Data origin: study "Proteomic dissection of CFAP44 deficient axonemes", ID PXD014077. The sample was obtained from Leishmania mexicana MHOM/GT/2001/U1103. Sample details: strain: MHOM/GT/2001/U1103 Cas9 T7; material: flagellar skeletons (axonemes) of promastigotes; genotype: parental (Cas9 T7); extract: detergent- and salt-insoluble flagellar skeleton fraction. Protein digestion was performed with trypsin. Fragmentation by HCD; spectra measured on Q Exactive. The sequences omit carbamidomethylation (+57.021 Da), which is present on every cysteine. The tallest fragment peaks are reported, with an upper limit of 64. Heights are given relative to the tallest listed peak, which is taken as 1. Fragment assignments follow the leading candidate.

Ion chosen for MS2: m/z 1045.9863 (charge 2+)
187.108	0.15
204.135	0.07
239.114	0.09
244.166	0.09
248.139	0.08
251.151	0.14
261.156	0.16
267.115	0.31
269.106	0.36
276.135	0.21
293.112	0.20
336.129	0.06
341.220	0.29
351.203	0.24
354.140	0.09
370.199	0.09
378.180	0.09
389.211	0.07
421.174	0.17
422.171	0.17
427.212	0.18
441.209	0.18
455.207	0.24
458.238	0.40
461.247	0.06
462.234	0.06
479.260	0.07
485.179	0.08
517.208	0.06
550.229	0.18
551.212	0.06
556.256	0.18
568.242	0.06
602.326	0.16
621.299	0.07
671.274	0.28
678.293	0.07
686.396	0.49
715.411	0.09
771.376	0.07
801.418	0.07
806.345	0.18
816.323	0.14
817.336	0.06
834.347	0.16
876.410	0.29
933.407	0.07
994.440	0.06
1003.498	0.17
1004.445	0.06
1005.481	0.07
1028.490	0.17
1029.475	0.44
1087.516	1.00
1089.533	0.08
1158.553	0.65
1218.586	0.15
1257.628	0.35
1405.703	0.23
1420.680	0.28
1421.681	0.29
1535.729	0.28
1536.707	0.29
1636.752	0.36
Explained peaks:
| m/z | ion |
|---|---|
| 458.238 | y(4) |
| 621.299 | y(5) +Y |
| 876.410 | y(8) +PAS |
| 1087.516 | y(10) +PN |
| 1158.553 | y(11) +A |
| 1257.628 | y(12) +V |
| 1420.680 | y(13) +Y |
| 1535.729 | y(14) +D |
| 1636.752 | y(15) +T |
| 187.108 | b(2) +SV |
| 455.207 | b(4) +MH |
| 556.256 | b(5) +T |
| 671.274 | b(6) +D |
| 834.347 | b(7) +Y |
| 933.407 | b(8) +V |
| 1004.445 | b(9) +A |
| 441.209 | y(4)-17 |
| 816.323 | b(7)-18 |
| 427.212 | a(4) |
| 806.345 | a(7) |
| 239.114 | internal HT |
| 269.106 | internal MH |
| 336.129 | internal HTD-18 |
| 354.140 | internal HTD |
| 485.179 | internal MHTD |
| 517.208 | internal HTDY |
| 1421.681 | y(13) M+1 |
Putative peptide: SVMHTDYVAPNPASYPADR 99%
PTMs: none | Theoretical neutral mass: 2089.9527 Da | Explained intensity: 54% | Cleavages seen: 10 of 18 | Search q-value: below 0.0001